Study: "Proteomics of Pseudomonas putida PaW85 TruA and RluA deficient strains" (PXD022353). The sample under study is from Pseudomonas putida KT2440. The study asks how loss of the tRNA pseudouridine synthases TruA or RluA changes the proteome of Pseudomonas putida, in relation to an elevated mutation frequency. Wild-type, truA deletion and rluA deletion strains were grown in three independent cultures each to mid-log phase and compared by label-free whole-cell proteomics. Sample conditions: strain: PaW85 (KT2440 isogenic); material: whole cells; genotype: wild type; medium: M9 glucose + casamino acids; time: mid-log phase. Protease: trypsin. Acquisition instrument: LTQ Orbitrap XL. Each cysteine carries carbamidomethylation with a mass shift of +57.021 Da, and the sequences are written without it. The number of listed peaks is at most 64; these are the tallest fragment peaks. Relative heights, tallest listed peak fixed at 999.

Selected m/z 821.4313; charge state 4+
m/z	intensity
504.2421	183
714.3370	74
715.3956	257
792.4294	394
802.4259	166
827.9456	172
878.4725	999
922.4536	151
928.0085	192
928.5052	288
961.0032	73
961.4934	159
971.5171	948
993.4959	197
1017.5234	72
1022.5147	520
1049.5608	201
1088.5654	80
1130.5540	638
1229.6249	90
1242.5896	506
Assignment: KAETATLSYGYGVSVTALQLVHAYAALANDGK
Conf.: moderate
Other candidates: KAETATLSYGYGVSVTALQLVHAYAAIANDGK (very low)
I/L variants: identical fragment masses.
Annotated peaks (top candidate):
878.47 y17++
971.52 y19++
1130.55 y11
1022.51 b10
1242.59 b12
792.43 y15++
928.51 y18++ isotope
715.40 b7
1049.56 y21++
993.50 y10
928.01 y18++
504.24 y5
827.95 y16++
802.43 b8
922.45 y9
1229.62 y12